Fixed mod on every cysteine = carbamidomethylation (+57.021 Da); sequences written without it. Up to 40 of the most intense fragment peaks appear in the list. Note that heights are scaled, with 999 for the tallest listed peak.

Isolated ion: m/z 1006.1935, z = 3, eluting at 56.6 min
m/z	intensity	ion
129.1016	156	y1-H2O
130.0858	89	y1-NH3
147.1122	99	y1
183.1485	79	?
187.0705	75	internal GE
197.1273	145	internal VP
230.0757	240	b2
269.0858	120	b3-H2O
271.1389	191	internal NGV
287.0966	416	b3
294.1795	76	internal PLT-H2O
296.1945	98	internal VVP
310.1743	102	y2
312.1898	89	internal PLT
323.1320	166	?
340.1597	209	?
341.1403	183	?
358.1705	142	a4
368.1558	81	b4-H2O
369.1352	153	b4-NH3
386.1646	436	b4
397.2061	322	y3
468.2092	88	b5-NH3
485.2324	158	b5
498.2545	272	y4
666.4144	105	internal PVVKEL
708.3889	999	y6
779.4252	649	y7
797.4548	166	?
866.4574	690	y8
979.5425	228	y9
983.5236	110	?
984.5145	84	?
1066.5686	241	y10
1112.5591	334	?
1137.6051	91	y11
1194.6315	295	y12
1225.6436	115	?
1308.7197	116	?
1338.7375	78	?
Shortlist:
1. DNGVVPVVKELMGEEILGASLSAPLTSYK: confident
Modified residues: none; Molecular formula: C134H222N32O44S; Calculated monoisotopic mass: 3015.5838 Da; Mass error: -8.3 ppm; Matched intensity: 81%; Bond coverage: 15 of 28; Protein: Leucine--tRNA ligase, cytoplasmic (LARS1, Q9P2J5); Protein positions: 342-370; Organism: Homo sapiens; Order taken from the database: D1-N2, P6-L17, P24-L25

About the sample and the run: The sample under study is from Homo sapiens. Enzyme: trypsin. Frag. method: HCD.